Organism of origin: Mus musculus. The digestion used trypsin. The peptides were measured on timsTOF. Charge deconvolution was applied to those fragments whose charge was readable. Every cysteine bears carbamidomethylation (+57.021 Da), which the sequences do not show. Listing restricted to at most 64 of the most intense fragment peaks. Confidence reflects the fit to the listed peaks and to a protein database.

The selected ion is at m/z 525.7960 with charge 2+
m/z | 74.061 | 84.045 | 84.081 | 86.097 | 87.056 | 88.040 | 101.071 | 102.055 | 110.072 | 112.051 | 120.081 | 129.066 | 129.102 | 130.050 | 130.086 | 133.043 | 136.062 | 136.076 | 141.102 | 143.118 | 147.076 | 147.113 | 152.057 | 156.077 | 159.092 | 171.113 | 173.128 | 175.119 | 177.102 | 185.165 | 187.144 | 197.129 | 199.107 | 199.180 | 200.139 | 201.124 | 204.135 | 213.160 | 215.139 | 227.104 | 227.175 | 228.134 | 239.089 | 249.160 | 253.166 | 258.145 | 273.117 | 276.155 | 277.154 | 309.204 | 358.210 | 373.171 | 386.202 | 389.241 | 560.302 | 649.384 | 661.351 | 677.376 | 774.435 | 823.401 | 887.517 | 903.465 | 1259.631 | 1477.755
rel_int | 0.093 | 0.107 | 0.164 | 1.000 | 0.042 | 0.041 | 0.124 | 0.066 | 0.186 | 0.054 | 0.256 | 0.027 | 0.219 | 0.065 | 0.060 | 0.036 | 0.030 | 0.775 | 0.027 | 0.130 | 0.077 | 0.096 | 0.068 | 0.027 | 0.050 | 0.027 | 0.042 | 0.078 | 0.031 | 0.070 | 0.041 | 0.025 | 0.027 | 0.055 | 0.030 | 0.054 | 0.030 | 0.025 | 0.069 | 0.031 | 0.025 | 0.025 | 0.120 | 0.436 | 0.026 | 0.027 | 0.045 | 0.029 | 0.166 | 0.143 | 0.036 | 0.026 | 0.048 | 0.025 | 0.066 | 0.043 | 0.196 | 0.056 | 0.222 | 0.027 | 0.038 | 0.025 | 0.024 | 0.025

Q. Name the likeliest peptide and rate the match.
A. {"YLITGNLEK": "99%"}

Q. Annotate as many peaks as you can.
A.
mz,ion
147.113,y1
276.155,y2
389.241,y3
560.302,y5
661.351,y6
774.435,y7
887.517,y8
277.154,b2
129.102,y1-H2O
130.086,y1-NH3
258.145,y2-H2O
249.160,a2
187.144,int. IT-CO
197.129,int. IT-H2O
199.180,int. LI-CO
200.139,int. NL-CO
215.139,int. IT
227.175,int. LI
228.134,int. NL
273.117,int. TGN
386.202,int. ITGN
74.061,imm(T)
84.045,imm(E-H2O)
84.081,imm(K-NH3)
86.097,imm(L/I)
87.056,imm(N)
102.055,imm(E)
136.076,imm(Y)

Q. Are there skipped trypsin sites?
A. There are none.